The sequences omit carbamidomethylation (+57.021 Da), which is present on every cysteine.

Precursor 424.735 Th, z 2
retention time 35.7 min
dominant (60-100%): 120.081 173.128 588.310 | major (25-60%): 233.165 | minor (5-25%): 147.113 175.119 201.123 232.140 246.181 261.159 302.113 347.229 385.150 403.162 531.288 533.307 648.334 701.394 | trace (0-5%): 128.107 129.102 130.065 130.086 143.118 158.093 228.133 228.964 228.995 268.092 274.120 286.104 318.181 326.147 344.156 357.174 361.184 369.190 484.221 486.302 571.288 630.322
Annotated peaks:
y1 175.119
y2 232.140
y3 361.184
y5 531.288
y6 588.310
y7 701.394
b2 261.159
b3 318.181
y1-17 158.093
y3-17 344.156
y6-17 571.288
a2 233.165
internal LGG 228.133
internal GGLE 357.174
immonium F 120.081
Rank 1: FLGGLEGR 0.99
Monoisotopic mass: 847.4552 Da; Bond coverage: 6 of 7; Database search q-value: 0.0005; Measured neutral mass: 847.455 Da; Order not fixed by the main ion series: G4-L5

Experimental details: The sample: organism: Metallosphaera javensis; material: whole cells; treatment: none (host monoculture). Proteolysis: trypsin. Acquisition: HCD on Orbitrap Exploris 480.